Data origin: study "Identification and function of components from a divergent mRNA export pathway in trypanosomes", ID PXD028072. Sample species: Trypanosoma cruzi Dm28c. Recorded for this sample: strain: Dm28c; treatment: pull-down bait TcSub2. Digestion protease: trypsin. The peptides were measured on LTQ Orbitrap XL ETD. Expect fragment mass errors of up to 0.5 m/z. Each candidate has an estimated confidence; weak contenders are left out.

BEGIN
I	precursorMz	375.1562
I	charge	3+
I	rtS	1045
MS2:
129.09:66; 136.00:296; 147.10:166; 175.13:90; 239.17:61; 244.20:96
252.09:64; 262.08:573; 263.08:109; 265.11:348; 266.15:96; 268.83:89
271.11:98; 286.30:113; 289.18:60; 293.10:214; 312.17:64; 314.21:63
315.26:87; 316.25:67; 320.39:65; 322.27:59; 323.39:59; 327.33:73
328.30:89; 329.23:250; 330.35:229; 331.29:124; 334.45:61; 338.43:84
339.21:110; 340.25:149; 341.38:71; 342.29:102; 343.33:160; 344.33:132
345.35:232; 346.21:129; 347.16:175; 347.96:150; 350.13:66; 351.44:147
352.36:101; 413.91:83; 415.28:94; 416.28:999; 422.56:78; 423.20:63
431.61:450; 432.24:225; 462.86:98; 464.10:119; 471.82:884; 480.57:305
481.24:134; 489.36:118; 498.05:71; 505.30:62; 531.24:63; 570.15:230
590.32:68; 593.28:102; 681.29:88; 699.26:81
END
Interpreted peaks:
- y1 +K, 147.10
- y2 +D, 262.08
- y4 +SD, 464.10
- y5 +E, 593.28
- y7^2 +TH, 416.28
- y8^2 +E, 480.57
- b2 +YE, 293.10
- b4 +TH, 531.24
- b7^2 +ESD, 431.61
- b8^2 +D, 489.36
- y1-H2O, 129.09
- y8-H2O^2, 471.82
- a2, 265.11
- immonium Y, 136.00
Ranked matches:
  YETHESDDK - 99%
Theoretical neutral mass: 1122.4465 Da
Error: +0.2 ppm
Matched intensity: 47%
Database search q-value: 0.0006
Organism: Trypanosoma cruzi
Measured neutral mass: 1122.447 Da
Residues whose order the peaks leave open: T3-H4, S6-D7